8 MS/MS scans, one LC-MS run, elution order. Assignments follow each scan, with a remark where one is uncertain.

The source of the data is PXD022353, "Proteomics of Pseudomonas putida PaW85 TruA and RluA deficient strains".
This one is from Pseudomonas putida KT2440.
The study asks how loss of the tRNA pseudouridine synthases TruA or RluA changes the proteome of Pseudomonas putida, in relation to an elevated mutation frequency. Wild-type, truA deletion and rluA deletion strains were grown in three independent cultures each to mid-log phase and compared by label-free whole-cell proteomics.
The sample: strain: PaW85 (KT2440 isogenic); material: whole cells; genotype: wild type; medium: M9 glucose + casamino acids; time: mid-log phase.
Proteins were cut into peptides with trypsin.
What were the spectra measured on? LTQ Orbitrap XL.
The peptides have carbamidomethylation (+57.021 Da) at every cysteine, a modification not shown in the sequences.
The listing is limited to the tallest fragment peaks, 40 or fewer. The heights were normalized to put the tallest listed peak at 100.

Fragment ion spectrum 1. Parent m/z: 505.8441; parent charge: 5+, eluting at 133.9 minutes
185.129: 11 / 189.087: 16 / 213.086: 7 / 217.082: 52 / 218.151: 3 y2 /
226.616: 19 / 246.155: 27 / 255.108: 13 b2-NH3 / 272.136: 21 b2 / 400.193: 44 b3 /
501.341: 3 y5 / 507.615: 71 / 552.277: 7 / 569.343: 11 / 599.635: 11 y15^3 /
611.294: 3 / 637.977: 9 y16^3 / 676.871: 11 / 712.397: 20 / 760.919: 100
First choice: DRQPDDEEREDSWQHVVALAK with an M+2 precursor
How sure: 0.80

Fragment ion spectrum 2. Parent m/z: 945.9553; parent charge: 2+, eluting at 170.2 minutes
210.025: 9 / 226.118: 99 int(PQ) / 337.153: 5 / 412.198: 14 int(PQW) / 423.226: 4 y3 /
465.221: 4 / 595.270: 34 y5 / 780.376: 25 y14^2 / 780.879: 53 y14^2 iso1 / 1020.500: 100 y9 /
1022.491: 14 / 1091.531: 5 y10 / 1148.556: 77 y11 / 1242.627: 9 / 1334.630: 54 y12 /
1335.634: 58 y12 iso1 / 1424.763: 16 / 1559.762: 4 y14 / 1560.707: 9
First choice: LSEPQWGAPNTLGDFEK with an M+2 precursor
How sure: 0.90

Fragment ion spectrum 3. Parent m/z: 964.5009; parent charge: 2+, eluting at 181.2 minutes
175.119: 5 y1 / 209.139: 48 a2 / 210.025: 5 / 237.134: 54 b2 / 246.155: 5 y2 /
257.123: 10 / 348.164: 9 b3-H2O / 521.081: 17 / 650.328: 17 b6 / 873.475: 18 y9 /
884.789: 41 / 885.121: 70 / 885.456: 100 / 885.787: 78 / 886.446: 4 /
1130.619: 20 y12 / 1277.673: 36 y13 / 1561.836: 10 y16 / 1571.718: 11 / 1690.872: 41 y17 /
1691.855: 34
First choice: HVEGNIFGSIGSGLAIEAR with an M+1 precursor
How sure: 0.90

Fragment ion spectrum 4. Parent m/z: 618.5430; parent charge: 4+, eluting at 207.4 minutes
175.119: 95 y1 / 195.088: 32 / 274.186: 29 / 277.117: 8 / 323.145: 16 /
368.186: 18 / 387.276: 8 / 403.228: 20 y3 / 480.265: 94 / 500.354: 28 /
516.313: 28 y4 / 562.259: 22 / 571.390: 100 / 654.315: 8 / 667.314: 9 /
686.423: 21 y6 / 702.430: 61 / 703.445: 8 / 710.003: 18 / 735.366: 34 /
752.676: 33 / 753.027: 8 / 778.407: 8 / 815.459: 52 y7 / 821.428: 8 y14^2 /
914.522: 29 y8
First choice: CDSDITHSPMFHQVEGLLIDR with an M+1 precursor
How sure: 0.90

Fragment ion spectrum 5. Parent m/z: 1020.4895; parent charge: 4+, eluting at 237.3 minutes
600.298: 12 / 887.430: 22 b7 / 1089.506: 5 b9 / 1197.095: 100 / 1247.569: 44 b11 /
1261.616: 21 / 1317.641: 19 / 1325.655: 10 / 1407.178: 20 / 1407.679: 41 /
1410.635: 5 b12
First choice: VREMIEEMASAYQEPEQVISWYYKNDQQLNEVR with an M+3 precursor
How sure: 0.35
Alternative assignments: VREMIEEM[+15.9949]ASAYQEPEQVIAWYYKNDQQLNEVR with an M+3 precursor, 0.20
More than one peptide fits the precursor and some of the fragments.

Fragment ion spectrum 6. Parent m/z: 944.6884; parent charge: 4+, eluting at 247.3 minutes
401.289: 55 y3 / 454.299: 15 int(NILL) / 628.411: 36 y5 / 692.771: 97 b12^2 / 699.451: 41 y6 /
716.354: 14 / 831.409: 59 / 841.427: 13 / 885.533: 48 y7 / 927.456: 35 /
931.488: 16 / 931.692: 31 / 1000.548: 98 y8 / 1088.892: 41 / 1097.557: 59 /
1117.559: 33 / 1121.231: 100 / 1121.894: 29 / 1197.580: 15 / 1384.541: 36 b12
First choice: RMFSGEMDMNNAYLDIQAGSGGTEAQDWANILLR with an M+1 precursor
How sure: 0.60

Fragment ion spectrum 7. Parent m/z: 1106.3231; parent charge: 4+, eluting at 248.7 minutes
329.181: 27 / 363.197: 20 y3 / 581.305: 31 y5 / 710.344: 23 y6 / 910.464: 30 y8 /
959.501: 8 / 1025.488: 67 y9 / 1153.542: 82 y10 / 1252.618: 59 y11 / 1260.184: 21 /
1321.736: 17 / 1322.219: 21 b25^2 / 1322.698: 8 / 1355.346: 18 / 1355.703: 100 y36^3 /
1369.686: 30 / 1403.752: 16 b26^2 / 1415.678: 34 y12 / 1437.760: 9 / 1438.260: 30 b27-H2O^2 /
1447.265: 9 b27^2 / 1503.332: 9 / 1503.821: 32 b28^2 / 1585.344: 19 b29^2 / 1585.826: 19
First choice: EGGLPIIEVRPQ[+0.9840]GLPAYRVELPDAAYSLYVQDSLEFASTR with an M+1 precursor
How sure: 0.75
Alternative assignments: EGGLPIIEVRPQGLPAYRVELPDAAYSLYVQDSLEFASTR with an M+2 precursor, 0.15
A deamidated peptide is hard to tell from a heavier isotope of the unmodified one.

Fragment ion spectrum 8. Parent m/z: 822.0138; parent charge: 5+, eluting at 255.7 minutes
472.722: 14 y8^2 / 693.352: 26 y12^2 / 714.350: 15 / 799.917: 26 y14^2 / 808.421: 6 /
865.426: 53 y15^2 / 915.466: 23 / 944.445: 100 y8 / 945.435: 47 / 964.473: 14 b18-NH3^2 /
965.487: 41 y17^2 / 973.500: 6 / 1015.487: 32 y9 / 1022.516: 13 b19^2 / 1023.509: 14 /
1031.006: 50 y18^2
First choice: QASTDVGQFHKFNTAIAQVMTVMNVLEKAPQATEQDR with an M+2 precursor
How sure: 0.60